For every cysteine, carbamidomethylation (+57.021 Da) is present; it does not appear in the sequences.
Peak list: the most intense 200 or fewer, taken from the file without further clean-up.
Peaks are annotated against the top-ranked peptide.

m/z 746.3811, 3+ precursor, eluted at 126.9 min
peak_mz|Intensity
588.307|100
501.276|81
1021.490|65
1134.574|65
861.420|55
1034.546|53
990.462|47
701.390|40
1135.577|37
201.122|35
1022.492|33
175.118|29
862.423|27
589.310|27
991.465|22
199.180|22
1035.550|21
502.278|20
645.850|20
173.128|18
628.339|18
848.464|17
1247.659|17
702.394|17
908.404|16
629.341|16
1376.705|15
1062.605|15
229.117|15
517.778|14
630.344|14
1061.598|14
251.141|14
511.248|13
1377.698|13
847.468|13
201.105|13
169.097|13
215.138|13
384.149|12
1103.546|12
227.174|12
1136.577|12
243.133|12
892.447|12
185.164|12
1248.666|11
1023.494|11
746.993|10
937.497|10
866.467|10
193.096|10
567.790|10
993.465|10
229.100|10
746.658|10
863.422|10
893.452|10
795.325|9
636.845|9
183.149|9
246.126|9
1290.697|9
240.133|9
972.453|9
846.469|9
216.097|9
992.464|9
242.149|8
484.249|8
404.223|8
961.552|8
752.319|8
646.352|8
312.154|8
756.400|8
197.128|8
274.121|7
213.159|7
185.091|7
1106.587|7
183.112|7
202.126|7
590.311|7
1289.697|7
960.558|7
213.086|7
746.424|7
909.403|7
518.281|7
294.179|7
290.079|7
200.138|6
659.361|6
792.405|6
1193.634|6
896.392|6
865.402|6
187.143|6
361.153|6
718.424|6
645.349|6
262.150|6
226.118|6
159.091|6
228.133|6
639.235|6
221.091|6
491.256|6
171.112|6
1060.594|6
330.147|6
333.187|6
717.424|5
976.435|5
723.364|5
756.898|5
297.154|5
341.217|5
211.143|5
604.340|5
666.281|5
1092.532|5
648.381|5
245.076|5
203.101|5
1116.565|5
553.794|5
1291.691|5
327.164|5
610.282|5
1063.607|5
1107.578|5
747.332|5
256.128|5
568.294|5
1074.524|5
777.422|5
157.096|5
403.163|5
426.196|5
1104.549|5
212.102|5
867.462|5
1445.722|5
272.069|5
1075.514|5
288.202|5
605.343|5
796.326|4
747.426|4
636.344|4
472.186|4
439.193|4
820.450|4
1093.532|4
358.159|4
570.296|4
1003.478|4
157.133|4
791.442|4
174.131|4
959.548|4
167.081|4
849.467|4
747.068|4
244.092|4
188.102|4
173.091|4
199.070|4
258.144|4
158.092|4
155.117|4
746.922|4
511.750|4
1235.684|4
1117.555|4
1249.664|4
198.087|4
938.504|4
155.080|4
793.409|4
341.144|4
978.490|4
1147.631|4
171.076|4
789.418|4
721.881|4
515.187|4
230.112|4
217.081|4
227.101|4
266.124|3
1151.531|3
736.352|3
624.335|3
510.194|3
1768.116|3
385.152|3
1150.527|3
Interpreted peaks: y6 at 588.307, y5 at 501.276, b9 at 1021.490, b10 at 1134.574, y8 at 861.420, y9 at 990.462, y7 at 701.390, b10 isotope at 1135.577, internal LS at 201.122, b9 isotope at 1022.492, y1 at 175.118, y8 isotope at 862.423, y6 isotope at 589.310, y9 isotope at 991.465, a2 at 199.180, y5 isotope at 502.278, internal LS-CO at 173.128, b11 at 1247.659, y7 isotope at 702.394, b12 at 1376.705, y5++ at 251.141, b9++ at 511.248, b12 isotope at 1377.698, internal PA at 169.097, internal EL-CO at 215.138, y10 at 1103.546, b2 at 227.174, b10 2nd isotope at 1136.577, internal EL at 243.133, b8 at 892.447, b11 isotope at 1248.666, b9 2nd isotope at 1023.494, b10++ at 567.790, y9 3rd isotope at 993.465, y8 2nd isotope at 863.422, b8 isotope at 893.452, internal CL-CO at 246.126, internal PAA at 240.133, y9-H2O at 972.453, y9 2nd isotope at 992.464, y5-NH3 at 484.249, y4 at 404.223, internal CL at 274.121, internal SP at 185.091, internal LS-H2O at 183.112, internal LS isotope at 202.126, y6 2nd isotope at 590.311, internal EC at 290.079, internal CLS at 361.153, y2 at 262.150, internal IG at 171.112, y3 at 333.187, b6 at 648.381, internal ED at 245.076, b10-H2O at 1116.565, internal SPAA at 327.164, internal SPA at 256.128, b10++ isotope at 568.294, b7 at 777.422, internal GV at 157.096, internal LEC at 403.163, y10 isotope at 1104.549, internal AAS-H2O at 212.102, internal EC-H2O at 272.069, internal DEL at 358.159, y6-H2O at 570.296, b9-H2O at 1003.478, internal LS-CO isotope at 174.131, internal SP-H2O at 167.081, y1-NH3 at 158.092, b9++ isotope at 511.750, b10-NH3 at 1117.555, b11 2nd isotope at 1249.664, internal AAS at 230.112, internal ED-CO at 217.081, internal HQ at 266.124, b11++ at 624.335, internal HQED at 510.194, internal LEC-H2O at 385.152
Proposed sequence: IIGVHQEDELLECLSPAASR
Conf.: 0.99
Modifications: only the fixed ones | Calculated mass: 2236.1158 Da | Cleavages seen: 15 of 19 | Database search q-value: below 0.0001 | Protein match: Ubiquitin carboxyl-terminal hydrolase 7 (USP7, A0A671XK44)

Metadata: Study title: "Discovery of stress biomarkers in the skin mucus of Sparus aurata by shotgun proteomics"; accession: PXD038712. The sample analysed here came from Sparus aurata. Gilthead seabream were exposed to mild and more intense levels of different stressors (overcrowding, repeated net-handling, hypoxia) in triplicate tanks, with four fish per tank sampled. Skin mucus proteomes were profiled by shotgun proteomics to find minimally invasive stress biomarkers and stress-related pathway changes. Experimental condition: material: skin mucus; treatment: hypoxia. Cleavage enzyme: trypsin. The spectra were recorded on Q Exactive.